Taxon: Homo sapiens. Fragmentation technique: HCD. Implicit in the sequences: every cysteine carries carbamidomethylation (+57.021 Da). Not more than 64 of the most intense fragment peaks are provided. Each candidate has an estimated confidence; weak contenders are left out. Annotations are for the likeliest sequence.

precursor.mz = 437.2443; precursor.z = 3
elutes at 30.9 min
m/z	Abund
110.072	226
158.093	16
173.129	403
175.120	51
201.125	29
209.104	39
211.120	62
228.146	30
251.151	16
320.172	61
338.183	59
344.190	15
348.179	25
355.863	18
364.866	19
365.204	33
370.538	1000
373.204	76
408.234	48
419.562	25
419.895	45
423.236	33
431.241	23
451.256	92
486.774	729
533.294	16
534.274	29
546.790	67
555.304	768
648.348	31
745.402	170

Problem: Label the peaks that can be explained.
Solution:
| m/z | ion |
|---|---|
| 370.538 | y9³⁺ |
| 555.304 | y9²⁺ |
| 486.774 | y8²⁺ |
| 173.129 | a2 |
| 110.072 | H immonium |
| 745.402 | y6 |
| 451.256 | y7²⁺ |
| 373.204 | y6²⁺ |
| 546.790 | y9-NH3²⁺ |
| 320.172 | b3-H2O |
| 338.183 | b3 |
| 175.120 | y1 |
| 408.234 | y10³⁺ |
| 209.104 | int HA |
| 365.204 | int HAR |
| 423.236 | y3 |
| 648.348 | y5 |
| 228.146 | int AR |
| 534.274 | y4-NH3 |
| 201.125 | b2 |
| 431.241 | p-H2O³⁺ |
| 251.151 | int LH |
| 158.093 | y1-NH3 |

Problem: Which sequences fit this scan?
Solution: SLHARPPQFTR
Estimated probability: 99%